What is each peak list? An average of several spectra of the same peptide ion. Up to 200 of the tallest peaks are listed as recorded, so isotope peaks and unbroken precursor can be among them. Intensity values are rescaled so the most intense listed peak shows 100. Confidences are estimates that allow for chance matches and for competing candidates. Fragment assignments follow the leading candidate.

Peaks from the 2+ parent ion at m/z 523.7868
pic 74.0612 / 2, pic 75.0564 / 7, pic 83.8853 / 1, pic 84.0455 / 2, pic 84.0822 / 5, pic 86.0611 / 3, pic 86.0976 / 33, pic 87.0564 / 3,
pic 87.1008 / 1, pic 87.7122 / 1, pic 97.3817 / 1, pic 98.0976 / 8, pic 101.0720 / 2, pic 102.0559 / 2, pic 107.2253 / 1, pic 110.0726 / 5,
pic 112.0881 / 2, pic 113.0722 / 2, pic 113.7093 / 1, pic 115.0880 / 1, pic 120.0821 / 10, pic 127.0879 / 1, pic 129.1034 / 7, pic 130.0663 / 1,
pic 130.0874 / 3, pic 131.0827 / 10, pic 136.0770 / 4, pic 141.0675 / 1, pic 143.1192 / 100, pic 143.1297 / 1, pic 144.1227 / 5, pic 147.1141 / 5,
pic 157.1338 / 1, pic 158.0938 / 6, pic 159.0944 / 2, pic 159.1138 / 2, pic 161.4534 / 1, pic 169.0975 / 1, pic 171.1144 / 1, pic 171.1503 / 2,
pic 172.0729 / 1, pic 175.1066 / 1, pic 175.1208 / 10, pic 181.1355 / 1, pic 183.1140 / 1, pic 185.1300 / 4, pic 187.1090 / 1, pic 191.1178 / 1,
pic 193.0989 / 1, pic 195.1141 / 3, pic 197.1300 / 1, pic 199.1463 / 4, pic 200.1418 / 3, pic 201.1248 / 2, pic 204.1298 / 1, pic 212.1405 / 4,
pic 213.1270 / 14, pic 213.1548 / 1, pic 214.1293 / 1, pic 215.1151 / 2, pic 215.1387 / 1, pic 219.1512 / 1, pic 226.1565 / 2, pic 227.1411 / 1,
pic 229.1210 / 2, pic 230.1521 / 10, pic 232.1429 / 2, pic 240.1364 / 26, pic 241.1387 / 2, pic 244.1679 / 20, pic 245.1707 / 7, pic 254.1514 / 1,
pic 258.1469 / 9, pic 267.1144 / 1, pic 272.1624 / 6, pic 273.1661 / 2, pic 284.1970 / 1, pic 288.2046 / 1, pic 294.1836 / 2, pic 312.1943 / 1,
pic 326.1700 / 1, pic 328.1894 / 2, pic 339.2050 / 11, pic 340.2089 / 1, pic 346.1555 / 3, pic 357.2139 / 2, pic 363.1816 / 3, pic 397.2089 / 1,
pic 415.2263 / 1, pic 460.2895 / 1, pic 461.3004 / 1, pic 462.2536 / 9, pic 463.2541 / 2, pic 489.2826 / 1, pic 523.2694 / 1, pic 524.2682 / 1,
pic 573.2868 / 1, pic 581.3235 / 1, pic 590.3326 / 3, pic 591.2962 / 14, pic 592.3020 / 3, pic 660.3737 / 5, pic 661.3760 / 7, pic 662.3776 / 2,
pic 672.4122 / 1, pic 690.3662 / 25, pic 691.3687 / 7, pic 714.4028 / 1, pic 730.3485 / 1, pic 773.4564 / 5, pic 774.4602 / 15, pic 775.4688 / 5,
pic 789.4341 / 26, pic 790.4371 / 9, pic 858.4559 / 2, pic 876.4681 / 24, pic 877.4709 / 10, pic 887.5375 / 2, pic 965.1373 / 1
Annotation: 175.1208 = y1, 232.1429 = y2, 363.1816 = y3, 462.2536 = y4, 591.2962 = y5, 690.3662 = y6, 789.4341 = y7, 876.4681 = y8, 171.1144 = b1, 258.1469 = b2, 357.2139 = b3, 158.0938 = y1-NH3, 214.1293 = y2-H2O, 215.1151 = y2-NH3, 346.1555 = y3-NH3, 573.2868 = y5-H2O, 858.4559 = y8-H2O, 240.1364 = b2-H2O, 339.2050 = b3-H2O, 143.1192 = a1, 230.1521 = a2, 159.1138 = internal SV-CO, 169.0975 = internal SV-H2O, 171.1503 = internal VV-CO, 187.1090 = internal SV, 199.1463 = internal VV, 201.1248 = internal VE-CO, 229.1210 = internal VE, 328.1894 = internal VVE, 415.2263 = internal SVVE, 84.0455 = imm E-H2O, 86.0976 = imm L/I, 102.0559 = imm E, 112.0881 = imm R-NH3, 87.1008 = imm L/I M+1, 144.1227 = a1 M+1, 159.0944 = y1-NH3 M+1, 241.1387 = b2-H2O M+1, 340.2089 = b3-H2O M+1, 463.2541 = y4 M+1, 592.3020 = y5 M+1, 691.3687 = y6 M+1, 790.4371 = y7 M+1, 877.4709 = y8 M+1
Putative peptide: [Carbamidomethyl]-ISVVEVMGR (0.99)
Modified residues: carbamidomethylation on the N-terminus | Molecular formula: C44H79N13O14S | Share of listed intensity explained: 63% | Protein: ATP-dependent 6-phosphofructokinase isozyme 1 (pfkA, P0A796) | Position in protein: 164-172 | Residues the ladder does not order: none

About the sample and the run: The sample is from Escherichia coli. Fragment ions were generated by HCD.